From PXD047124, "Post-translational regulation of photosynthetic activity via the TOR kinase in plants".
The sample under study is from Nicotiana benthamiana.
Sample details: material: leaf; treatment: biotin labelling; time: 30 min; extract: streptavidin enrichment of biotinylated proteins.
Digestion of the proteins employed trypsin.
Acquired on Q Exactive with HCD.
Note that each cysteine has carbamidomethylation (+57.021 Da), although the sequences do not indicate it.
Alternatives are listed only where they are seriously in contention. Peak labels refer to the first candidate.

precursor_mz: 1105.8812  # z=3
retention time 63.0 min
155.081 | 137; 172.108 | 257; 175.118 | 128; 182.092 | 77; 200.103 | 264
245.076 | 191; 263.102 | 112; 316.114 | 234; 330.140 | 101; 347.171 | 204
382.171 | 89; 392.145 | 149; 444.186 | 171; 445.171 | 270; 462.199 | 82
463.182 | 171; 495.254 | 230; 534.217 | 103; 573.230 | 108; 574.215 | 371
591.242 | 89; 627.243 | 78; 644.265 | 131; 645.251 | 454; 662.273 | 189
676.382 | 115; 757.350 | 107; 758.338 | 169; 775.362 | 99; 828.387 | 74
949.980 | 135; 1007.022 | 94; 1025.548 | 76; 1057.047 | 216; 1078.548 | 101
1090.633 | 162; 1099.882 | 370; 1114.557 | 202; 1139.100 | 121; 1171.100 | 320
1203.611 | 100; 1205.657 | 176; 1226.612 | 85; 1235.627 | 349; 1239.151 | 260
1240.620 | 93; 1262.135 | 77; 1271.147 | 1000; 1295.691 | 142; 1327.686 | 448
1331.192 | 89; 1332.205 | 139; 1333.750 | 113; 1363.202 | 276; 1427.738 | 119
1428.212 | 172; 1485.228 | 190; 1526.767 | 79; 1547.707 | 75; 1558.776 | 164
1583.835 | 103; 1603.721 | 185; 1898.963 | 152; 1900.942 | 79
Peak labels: y22^2 at 1271.147; b6-NH3 at 645.251; y23^2 at 1327.686; b5-NH3 at 574.215; precursor-H2O^3 at 1099.882; y21^2 at 1235.627; y20^2 at 1171.100; y24^2 at 1363.202; b4-NH3 at 445.171; b2 at 200.103; a2 at 172.108; int DEA at 316.114; y18^2 at 1057.047; b3 at 347.171; y19^2 at 1114.557; int DE at 245.076; y26^2 at 1485.228; b6 at 662.273; y10 at 1205.657; int AFDE at 463.182; b4-H2O at 444.186; b7-NH3 at 758.338; y27^2 at 1558.776; y9 at 1090.633; y16 at 1898.963; int FDE at 392.145; y23-CH4SO^2 at 1295.691; y16^2 at 949.980; b6-H2O at 644.265; y1 at 175.118; y20-CH4SO^2 at 1139.100; y25^2 at 1427.738; y5 at 676.382; y11 at 1333.750; int FD at 263.102; b5-H2O at 573.230; b7-H2O at 757.350; y13 at 1583.835; b3-NH3 at 330.140; b7 at 775.362; b5 at 591.242; y21-H2O^2 at 1226.612; b4 at 462.199; y27-CH4SO^2 at 1526.767; b2-H2O at 182.092; y22-H2O^2 at 1262.135; b8-H2O at 828.387
Assignment: QAFDEAIAELDTLGEESYKDSTLIM[Oxidation]QLLR
Est. probability: 0.99
Theoretical neutral mass: 3314.6228 Da; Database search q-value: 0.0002; Order not shown by the fragments: Q1-A2, T12-L13, G14-E16, S17-Y18, S21-I24, M25-L28